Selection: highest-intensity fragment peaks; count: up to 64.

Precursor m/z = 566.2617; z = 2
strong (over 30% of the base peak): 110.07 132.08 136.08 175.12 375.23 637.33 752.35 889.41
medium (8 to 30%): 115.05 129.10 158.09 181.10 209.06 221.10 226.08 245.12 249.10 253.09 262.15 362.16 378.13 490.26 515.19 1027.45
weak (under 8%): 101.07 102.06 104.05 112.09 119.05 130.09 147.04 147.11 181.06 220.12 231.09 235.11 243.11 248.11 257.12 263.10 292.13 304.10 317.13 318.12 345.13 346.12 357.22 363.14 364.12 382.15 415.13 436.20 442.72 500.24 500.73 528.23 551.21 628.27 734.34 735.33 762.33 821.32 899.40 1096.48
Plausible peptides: {"NQHDFDISR": "very strong"}
Intensity explained: 66%
Bond coverage: 7 of 8
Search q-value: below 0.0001
Stretches of unproven order: N1-Q2
Annotation:
mz,ion
175.12,y1
262.15,y2
375.23,y3
490.26,y4
637.33,y5
752.35,y6
889.41,y7
243.11,b2
158.09,y1-NH3
245.12,y2-NH3
357.22,y3-H2O
734.34,y6-H2O
735.33,y6-NH3
436.20,y7-H2O++
500.24,y8-H2O++
500.73,y8-NH3++
226.08,b2-NH3
362.16,b3-H2O
363.14,b3-NH3
235.11,DF-CO internal
253.09,HD internal
263.10,DF internal
378.13,DFD internal
515.19,HDFD internal
101.07,imm(Q)
110.07,imm(H)
112.09,imm(R-NH3)

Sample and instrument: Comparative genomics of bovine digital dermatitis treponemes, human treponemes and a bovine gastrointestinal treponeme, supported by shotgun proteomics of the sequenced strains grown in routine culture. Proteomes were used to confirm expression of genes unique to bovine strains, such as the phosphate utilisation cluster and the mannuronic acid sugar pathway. Experimental condition: material: cell pellet. Digestion protease: trypsin. Acquisition instrument: Q Exactive.